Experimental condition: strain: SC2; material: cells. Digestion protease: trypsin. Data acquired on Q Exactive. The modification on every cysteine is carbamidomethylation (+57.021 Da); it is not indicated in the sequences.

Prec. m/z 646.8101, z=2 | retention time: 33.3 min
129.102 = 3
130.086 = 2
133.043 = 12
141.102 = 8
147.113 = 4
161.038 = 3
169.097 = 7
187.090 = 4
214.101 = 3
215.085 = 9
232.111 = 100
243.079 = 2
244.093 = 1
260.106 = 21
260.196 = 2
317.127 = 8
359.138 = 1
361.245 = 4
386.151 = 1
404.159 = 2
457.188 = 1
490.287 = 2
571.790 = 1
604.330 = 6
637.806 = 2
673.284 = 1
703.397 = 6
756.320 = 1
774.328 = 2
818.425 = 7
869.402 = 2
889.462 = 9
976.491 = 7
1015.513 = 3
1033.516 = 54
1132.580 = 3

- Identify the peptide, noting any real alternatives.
  CVGSADINDTIK
Assignment confidence: confident, 99%
Competing matches: none close

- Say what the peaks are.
  - y1-H2O, 129.102
- y1-NH3, 130.086
- a1, 133.043
- y1, 147.113
- a2, 232.111
- b2, 260.106
- y2, 260.196
- b3, 317.127
- y3, 361.245
- b4-H2O, 386.151
- b4, 404.159
- b5-H2O, 457.188
- prec-H2O^2+, 637.806
- y6, 703.397
- y7, 818.425
- y8, 889.462
- y9, 976.491
- y10-H2O, 1015.513
- y10, 1033.516
- y11, 1132.580